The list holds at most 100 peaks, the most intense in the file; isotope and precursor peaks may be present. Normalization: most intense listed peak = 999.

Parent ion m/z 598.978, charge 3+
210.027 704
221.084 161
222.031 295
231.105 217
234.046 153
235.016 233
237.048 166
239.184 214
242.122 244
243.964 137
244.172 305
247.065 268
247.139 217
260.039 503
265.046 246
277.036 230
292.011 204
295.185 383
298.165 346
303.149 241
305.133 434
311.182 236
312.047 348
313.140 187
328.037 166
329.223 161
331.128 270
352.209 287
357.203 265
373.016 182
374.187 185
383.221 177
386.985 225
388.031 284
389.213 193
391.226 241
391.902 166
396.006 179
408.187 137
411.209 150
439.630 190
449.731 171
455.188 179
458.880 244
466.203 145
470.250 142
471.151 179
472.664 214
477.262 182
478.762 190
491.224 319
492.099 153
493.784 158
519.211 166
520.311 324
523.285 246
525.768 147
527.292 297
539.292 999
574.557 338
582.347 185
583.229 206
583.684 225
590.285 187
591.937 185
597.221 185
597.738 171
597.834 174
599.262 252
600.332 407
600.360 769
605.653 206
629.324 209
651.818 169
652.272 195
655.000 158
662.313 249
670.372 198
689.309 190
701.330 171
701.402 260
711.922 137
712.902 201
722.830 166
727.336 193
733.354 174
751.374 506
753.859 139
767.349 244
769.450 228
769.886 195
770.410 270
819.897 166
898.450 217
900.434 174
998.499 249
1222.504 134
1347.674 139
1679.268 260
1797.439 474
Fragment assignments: 523.29 (y4) | 819.90 (y14^2) | 539.29 (b5) | 751.37 (b7) | 898.45 (b8) | 449.73 (b8^2) | 733.35 (b7-18)
Match: RDPGLPDFQVFVYNK (prob. 90%)
Bond coverage: 5 of 14; Source protein: tRNA-splicing endonuclease subunit SEN54 (SEN54, Q02825); Protein positions: 307-321; Species: Saccharomyces cerevisiae; Observed mass: 1793.912 Da; Residues whose order the peaks leave open: D2-L5, P6-D7, Q9-F11, V12-K15

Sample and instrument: The sample was sourced from Saccharomyces cerevisiae. Conditions of this sample: material: mitochondria. Proteins were proteolysed with trypsin. Acquisition instrument: impact II. These are deconvoluted peaks, so an ion of higher charge, the precursor included, can appear at its 1+ m/z.